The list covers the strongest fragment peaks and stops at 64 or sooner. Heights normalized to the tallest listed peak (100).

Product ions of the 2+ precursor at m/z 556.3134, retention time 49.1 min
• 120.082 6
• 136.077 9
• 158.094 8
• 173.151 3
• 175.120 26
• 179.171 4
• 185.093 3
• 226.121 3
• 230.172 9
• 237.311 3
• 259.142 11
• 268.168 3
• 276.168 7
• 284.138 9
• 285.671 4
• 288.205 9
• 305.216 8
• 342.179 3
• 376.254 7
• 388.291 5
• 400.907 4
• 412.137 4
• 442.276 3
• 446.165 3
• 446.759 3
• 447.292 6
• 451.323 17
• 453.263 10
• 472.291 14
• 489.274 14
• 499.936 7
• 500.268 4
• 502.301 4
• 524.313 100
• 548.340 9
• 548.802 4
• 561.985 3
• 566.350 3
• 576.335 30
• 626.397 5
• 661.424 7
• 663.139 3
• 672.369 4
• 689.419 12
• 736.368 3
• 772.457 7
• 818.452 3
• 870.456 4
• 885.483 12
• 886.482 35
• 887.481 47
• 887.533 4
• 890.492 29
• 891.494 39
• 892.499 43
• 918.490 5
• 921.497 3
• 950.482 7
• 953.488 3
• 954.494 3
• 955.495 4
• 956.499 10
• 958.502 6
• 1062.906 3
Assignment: (tmtpro)-AAELM(ox)TR, probability 99%
Monoisotopic mass: 1110.6028 Da; Precursor error: +8.5 ppm; Cleavages seen: 6 of 6; Protein's organism: Mus musculus; Stretches of unproven order: none
Labelled peaks: p-CH4SO 2+ 524.313, b3 576.335, y1 175.120, y4-CH4SO 472.291, b4 689.419, y2-NH3 259.142, a3 548.340, tag ion 305.216, y1-NH3 158.094, b1 376.254, y2 276.168, b5-CH4SO 772.457, a4 661.424, b2 447.292, y6-CH4SO 672.369, b5-H2O 818.452, y6 736.368

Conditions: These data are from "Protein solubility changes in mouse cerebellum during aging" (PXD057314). Organism(s): Mus musculus. Experimental condition: run type: fraction series; material: cerebellum; fraction: 64. The protease used was trypsin. Mass spectrometer Orbitrap Exploris 480, fragmentation HCD.